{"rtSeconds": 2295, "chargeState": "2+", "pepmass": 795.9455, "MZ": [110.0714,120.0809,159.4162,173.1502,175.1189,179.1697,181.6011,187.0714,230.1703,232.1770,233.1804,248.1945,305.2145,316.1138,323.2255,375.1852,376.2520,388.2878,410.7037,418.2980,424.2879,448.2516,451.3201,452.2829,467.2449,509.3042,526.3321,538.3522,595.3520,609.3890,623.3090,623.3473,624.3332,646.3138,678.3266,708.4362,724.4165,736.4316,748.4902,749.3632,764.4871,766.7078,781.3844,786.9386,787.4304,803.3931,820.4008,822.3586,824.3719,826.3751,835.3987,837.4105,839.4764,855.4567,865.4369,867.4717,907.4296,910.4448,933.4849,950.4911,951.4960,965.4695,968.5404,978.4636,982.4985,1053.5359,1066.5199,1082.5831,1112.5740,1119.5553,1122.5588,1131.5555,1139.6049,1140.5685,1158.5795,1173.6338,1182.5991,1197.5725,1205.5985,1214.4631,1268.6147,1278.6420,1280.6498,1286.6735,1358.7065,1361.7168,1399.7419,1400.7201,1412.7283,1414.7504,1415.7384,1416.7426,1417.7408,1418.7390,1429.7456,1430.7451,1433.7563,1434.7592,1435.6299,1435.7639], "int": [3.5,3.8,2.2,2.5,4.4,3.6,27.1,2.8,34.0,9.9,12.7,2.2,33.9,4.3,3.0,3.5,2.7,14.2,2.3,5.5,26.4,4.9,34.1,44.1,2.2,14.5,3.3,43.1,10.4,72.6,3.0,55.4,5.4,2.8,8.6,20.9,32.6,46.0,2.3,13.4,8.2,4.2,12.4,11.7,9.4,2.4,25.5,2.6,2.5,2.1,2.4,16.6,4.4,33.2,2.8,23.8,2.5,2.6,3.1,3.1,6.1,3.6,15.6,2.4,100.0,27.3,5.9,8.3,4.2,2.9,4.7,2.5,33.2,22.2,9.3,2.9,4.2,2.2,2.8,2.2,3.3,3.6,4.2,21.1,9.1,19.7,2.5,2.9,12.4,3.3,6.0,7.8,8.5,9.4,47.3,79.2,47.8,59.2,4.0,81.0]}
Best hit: (tmtpro)-FGNLMDASK(tmtpro) (0.99)
PTMs: a TMTpro tag on the N-terminus and a TMTpro tag on K9
Formula: C58[13C]14H117N13[15N]4O20S
Monoisotopic mass: 1589.8733 Da
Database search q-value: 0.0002
Source protein: Phosphoglucomutase-1 (Pgm1, Q9D0F9)
Species: Mus musculus
Termini: one end was not made by the enzyme
What each peak is: [(120.0809, "Imm-F"), (187.0714, "int DA"), (305.2145, "whole tag"), (424.2879, "a1"), (451.3201, "y1"), (452.2829, "b1"), (509.3042, "b2"), (538.3522, "y2"), (595.3520, "a3"), (609.3890, "y3"), (623.3473, "b3"), (708.4362, "a4"), (724.4165, "y4"), (736.4316, "b4"), (786.9386, "precursor-H2O++"), (787.4304, "precursor-NH3++"), (839.4764, "a5"), (855.4567, "y5"), (867.4717, "b5"), (965.4695, "b6-NH3"), (968.5404, "y6"), (982.4985, "b6"), (1053.5359, "b7"), (1082.5831, "y7"), (1112.5740, "a8"), (1122.5588, "b8-H2O"), (1139.6049, "y8"), (1140.5685, "b8")]

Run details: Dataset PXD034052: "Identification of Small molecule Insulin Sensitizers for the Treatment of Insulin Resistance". Sampled organism(s): Mus musculus. The sample: multiplex: pooled TMTpro-16plex channels of mixed experimental conditions. The proteins underwent trypsin digestion. The fragmentation method was HCD, and the measurements were made on Orbitrap Eclipse.